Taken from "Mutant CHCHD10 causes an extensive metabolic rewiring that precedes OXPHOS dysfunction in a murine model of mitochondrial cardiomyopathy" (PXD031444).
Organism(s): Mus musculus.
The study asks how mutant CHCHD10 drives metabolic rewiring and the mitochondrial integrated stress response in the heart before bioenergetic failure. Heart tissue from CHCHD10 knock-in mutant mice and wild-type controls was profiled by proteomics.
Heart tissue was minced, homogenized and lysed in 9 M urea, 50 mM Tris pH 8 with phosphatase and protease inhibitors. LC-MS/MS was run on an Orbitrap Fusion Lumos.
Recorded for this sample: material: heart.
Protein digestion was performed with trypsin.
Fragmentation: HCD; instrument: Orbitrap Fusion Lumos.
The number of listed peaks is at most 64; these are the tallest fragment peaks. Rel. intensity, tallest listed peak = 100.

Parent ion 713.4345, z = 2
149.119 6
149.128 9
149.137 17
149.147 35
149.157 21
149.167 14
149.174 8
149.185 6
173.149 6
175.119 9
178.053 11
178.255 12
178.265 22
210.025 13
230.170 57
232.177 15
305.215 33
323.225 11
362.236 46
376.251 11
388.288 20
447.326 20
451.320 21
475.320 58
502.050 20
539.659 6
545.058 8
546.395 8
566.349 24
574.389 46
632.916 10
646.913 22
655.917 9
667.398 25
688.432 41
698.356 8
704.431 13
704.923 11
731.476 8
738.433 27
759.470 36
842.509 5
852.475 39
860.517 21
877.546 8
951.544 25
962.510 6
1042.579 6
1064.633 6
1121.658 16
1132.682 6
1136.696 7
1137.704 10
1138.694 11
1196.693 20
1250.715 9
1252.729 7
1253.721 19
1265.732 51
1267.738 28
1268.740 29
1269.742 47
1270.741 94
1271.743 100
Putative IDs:
1) [TMTpro]-GIVNATK[TMTpro]D [0.99]
PTMs: a TMTpro tag on the N-terminus and a TMTpro tag on K7 | Matched intensity: 37% | Cleavages seen: 7 of 7 | Source protein: NADH dehydrogenase [ubiquinone] 1 alpha subcomplex subunit 9, mitochondrial (Ndufa9, Q9DC69) | Protein's organism: Mus musculus | Precursor neutral mass: 1424.854 Da | Specificity: one end was not made by the enzyme | Order not shown by the fragments: none
Assignments: 566.35 -> y2, 667.40 -> y3, 738.43 -> y4, 852.48 -> y5, 951.54 -> y6, 1064.63 -> y7, 362.24 -> b1, 475.32 -> b2, 574.39 -> b3, 688.43 -> b4, 759.47 -> b5, 860.52 -> b6, 646.91 -> b7(2+), 842.51 -> b6-18, 447.33 -> a2, 546.40 -> a3, 731.48 -> a5, 704.43 -> p-18(2+), 704.92 -> p-17(2+), 305.22 -> intact tag